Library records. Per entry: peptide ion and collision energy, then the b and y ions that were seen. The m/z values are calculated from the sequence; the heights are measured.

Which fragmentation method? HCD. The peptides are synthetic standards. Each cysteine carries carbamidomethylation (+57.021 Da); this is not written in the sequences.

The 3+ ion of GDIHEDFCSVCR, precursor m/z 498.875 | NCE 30
- 521.250 , 1000 = y4
- 667.268 , 342 = b6
- 335.150 , 304 = y2
- 434.218 , 292 = y3
- 681.281 , 259 = y5
- 814.337 , 239 = b7
- 175.119 , 95 = y1
- 341.144 , 72 = y5++
- 423.199 , 63 = b4
- 552.241 , 61 = b5
- 407.672 , 44 = b7++
- 334.138 , 30 = b6++
- 217.613 , 26 = y3++
- 974.367 , 24 = b8
- 173.056 , 22 = b2
- 605.242 , 22 = y9++
- 261.129 , 20 = y4++
- 661.784 , 18 = y10++
- 1061.399 , 7 = b9
- 487.687 , 6 = b8++
- 168.078 , 4 = y2++

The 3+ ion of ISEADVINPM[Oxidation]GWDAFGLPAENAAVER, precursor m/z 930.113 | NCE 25
- 956.480 , 1000 = y9
- 478.743 , 445 = y9++
- 973.957 , 163 = y18++
- 1126.585 , 154 = y11
- 615.298 , 122 = b6
- 842.425 , 118 = b8
- 728.383 , 116 = b7
- 1030.978 , 60 = y19++
- 1273.654 , 55 = y12
- 859.427 , 52 = y8
- 535.285 , 51 = y10++
- 788.390 , 44 = y7
- 659.347 , 38 = y6
- 1069.564 , 38 = y10
- 1719.768 , 37 = b16
- 175.119 , 35 = y1
- 1515.678 , 34 = b14
- 516.230 , 34 = b5
- 474.267 , 25 = y4
- 1832.852 , 21 = b17
- 304.162 , 21 = y2
- 403.230 , 18 = y3
- 1344.691 , 18 = y13
- 1086.514 , 18 = b10
- 1459.718 , 17 = y14
- 939.478 , 16 = b9
- 637.330 , 15 = y12++
- 1087.520 , 14 = y20++
- 201.123 , 13 = b2
- 1444.641 , 11 = b13
- 401.203 , 11 = b4
- 1329.614 , 10 = b12
- 925.431 , 9 = y17++
- 1143.535 , 8 = b11
- 545.304 , 7 = y5

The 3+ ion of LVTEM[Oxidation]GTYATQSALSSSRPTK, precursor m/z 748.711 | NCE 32
- 1016.486 , 1000 = y19++
- 762.410 , 946 = y7
- 213.160 , 754 = b2
- 901.441 , 729 = y17++
- 827.923 , 726 = y16++
- 748.889 , 598 = y14++
- 875.495 , 585 = y8
- 1033.564 , 583 = y10
- 675.378 , 384 = y6
- 946.532 , 329 = y9
- 1262.670 , 319 = y12
- 965.962 , 274 = y18++
- 1161.622 , 245 = y11
- 667.357 , 220 = y13++
- 1333.707 , 208 = y13
- 345.213 , 176 = y3
- 631.839 , 162 = y12++
- 314.207 , 158 = b3
- 799.413 , 148 = y15++
- 1496.770 , 142 = y14
- 147.113 , 133 = y1
- 588.346 , 127 = y5
- 438.251 , 85 = y8++
- 517.285 , 84 = y10++
- 443.250 , 72 = b4
- 982.455 , 71 = b9
- 381.709 , 68 = y7++
- 501.314 , 64 = y4
- 581.315 , 61 = y11++
- 998.986 , 58 = b19++
- 911.418 , 45 = b8
- 1654.839 , 43 = y16
- 1066.020 , 42 = y20++
- 473.769 , 35 = y9++
- 1083.503 , 34 = b10
- 647.307 , 28 = b6
- 590.285 , 26 = b5

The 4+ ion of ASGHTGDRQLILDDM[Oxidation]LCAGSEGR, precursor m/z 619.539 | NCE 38
- 576.274 , 1000 = y6
- 740.363 , 852 = b14++
- 505.237 , 848 = y5
- 736.304 , 667 = y7
- 512.252 , 546 = b10++
- 568.794 , 465 = b11++
- 232.140 , 288 = y2
- 175.119 , 265 = y1
- 682.849 , 207 = b13++
- 625.336 , 181 = b12++
- 455.710 , 178 = b9++
- 813.881 , 167 = b15++
- 849.388 , 141 = y8
- 782.354 , 126 = b8
- 448.215 , 115 = y4
- 1023.497 , 97 = b10
- 1136.581 , 97 = b11
- 361.183 , 90 = y3
- 159.076 , 87 = b2
- 353.157 , 86 = b4
- 454.204 , 83 = b5
- 216.098 , 59 = b3
- 368.656 , 34 = y7++

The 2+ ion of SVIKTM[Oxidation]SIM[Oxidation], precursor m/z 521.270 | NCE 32
- 166.053 , 1000 = y1
- 855.431 , 338 = y7
- 187.108 , 323 = b2
- 742.347 , 153 = y6
- 763.402 , 144 = b7
- 279.137 , 79 = y2
- 676.370 , 54 = b6
- 876.486 , 50 = b8
- 614.252 , 46 = y5
- 300.192 , 45 = b3
- 529.334 , 39 = b5
- 366.169 , 29 = y3
- 382.205 , 19 = b7++
- 513.205 , 17 = y4
- 338.689 , 16 = b6++
- 428.287 , 12 = b4
- 428.219 , 9 = y7++
- 477.754 , 5 = y8++

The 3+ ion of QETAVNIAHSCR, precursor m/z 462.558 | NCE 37
- 630.278 , 1000 = y5
- 559.241 , 784 = y4
- 422.182 , 525 = y3
- 857.405 , 328 = y7
- 280.124 , 274 = y4++
- 743.362 , 241 = y6
- 175.119 , 192 = y1
- 429.206 , 153 = y7++
- 315.642 , 138 = y5++
- 478.740 , 90 = y8++
- 335.150 , 76 = y2
- 372.185 , 65 = y6++
- 956.473 , 65 = y8
- 258.108 , 62 = b2
- 514.259 , 34 = y9++
- 430.193 , 20 = b4
- 359.156 , 8 = b3
- 564.783 , 6 = y10++
- 643.305 , 6 = b6
- 1027.510 , 6 = y9

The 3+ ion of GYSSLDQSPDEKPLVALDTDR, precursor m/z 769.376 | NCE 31
- 999.547 , 1000 = y9
- 690.342 , 353 = y6
- 734.886 , 287 = y13++
- 899.945 , 260 = y16++
- 221.092 , 257 = b2
- 391.194 , 234 = y3
- 778.402 , 211 = y14++
- 789.410 , 204 = y7
- 1468.764 , 185 = y13
- 619.305 , 158 = y5
- 1043.519 , 143 = y19++
- 175.119 , 134 = y1
- 506.221 , 115 = y4
- 1000.003 , 109 = y18++
- 1127.642 , 96 = y10
- 956.487 , 86 = y17++
- 902.494 , 81 = y8
- 842.431 , 78 = y15++
- 308.124 , 77 = b3
- 500.277 , 68 = y9++
- 900.954 , 67 = b17++
- 1256.684 , 55 = y11
- 628.846 , 52 = y11++
- 564.325 , 46 = y10++
- 395.156 , 24 = b4
- 1555.796 , 23 = y14
- 838.358 , 22 = b8
- 1371.711 , 21 = y12
- 686.359 , 21 = y12++

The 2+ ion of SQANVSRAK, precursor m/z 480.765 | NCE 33
- 745.432 , 1000 = y7
- 216.098 , 540 = b2
- 674.394 , 407 = y6
- 461.283 , 271 = y4
- 560.352 , 177 = y5
- 287.135 , 107 = b3
- 373.219 , 60 = y7++
- 147.113 , 40 = y1
- 401.178 , 27 = b4
- 374.251 , 26 = y3
- 437.249 , 23 = y8++
- 743.379 , 19 = b7
- 814.417 , 18 = b8
- 218.150 , 16 = y2
- 500.246 , 16 = b5
- 337.701 , 13 = y6++
- 372.193 , 8 = b7++
- 280.679 , 5 = y5++
- 873.490 , 4 = y8

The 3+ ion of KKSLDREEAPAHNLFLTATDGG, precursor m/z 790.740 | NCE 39
- 129.102 , 1000 = b2++
- 738.881 , 910 = b13++
- 681.860 , 619 = b12++
- 613.330 , 519 = b11++
- 133.061 , 402 = y2
- 795.423 , 359 = b14++
- 1057.564 , 266 = b9
- 1225.654 , 230 = b11
- 248.088 , 207 = y3
- 986.527 , 184 = b8
- 868.958 , 178 = b15++
- 257.197 , 128 = b2
- 349.135 , 95 = y4
- 529.285 , 89 = b9++
- 493.767 , 65 = b8++
- 925.500 , 63 = b16++
- 572.340 , 54 = b5
- 577.812 , 52 = b10++
- 1362.712 , 50 = b12

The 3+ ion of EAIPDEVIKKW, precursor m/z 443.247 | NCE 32
- 507.785 , 1000 = y8++
- 333.192 , 284 = y2
- 205.097 , 242 = y1
- 461.287 , 206 = y3
- 917.509 , 206 = y7
- 574.371 , 158 = y4
- 201.087 , 156 = b2
- 459.258 , 142 = y7++
- 802.482 , 123 = y6
- 673.440 , 99 = y5
- 401.745 , 47 = y6++
- 1014.562 , 24 = y8
- 564.327 , 21 = y9++
- 337.223 , 13 = y5++
- 314.171 , 11 = b3

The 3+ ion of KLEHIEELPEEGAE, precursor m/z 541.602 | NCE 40
- 148.060 , 1000 = y1
- 992.541 , 256 = b8
- 879.457 , 221 = b7
- 496.774 , 188 = b8++
- 219.098 , 161 = y2
- 440.232 , 154 = b7++
- 508.288 , 97 = b4
- 545.301 , 87 = b9++
- 621.372 , 73 = b5
- 750.414 , 64 = b6
- 375.711 , 40 = b6++
- 371.229 , 29 = b3
- 609.822 , 24 = b10++

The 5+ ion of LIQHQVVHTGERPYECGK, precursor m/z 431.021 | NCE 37
- 598.772 , 1000 = y10++
- 147.113 , 958 = y1
- 364.165 , 809 = y3
- 667.301 , 644 = y11++
- 204.134 , 590 = y2
- 548.248 , 588 = y9++
- 1196.536 , 509 = y10
- 1095.489 , 439 = y9
- 716.836 , 435 = y12++
- 753.324 , 371 = y6
- 766.370 , 237 = y13++
- 445.203 , 216 = y11+++
- 909.425 , 170 = y7
- 493.208 , 147 = y4

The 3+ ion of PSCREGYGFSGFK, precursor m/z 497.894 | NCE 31
- 697.812 , 1000 = y12++
- 654.296 , 213 = y11++
- 147.113 , 126 = y1
- 642.325 , 88 = y6
- 438.235 , 74 = y4
- 351.203 , 44 = y3
- 294.181 , 44 = y2
- 185.092 , 34 = b2
- 599.751 , 32 = b11++
- 1198.495 , 30 = b11
- 907.373 , 28 = b8
- 687.288 , 28 = b6
- 585.303 , 26 = y5
- 574.280 , 21 = y10++
- 862.409 , 18 = y8
- 571.240 , 17 = b10++
- 527.724 , 17 = b9++
- 425.679 , 16 = b7++
- 454.190 , 15 = b8++
- 344.148 , 14 = b6++
- 850.351 , 12 = b7
- 805.388 , 12 = y7
- 315.637 , 11 = b5++
- 630.266 , 8 = b5
- 991.452 , 8 = y9
- 1054.441 , 7 = b9
- 251.116 , 5 = b4++
- 403.198 , 4 = y7++
- 501.224 , 4 = b4
- 293.155 , 4 = y5++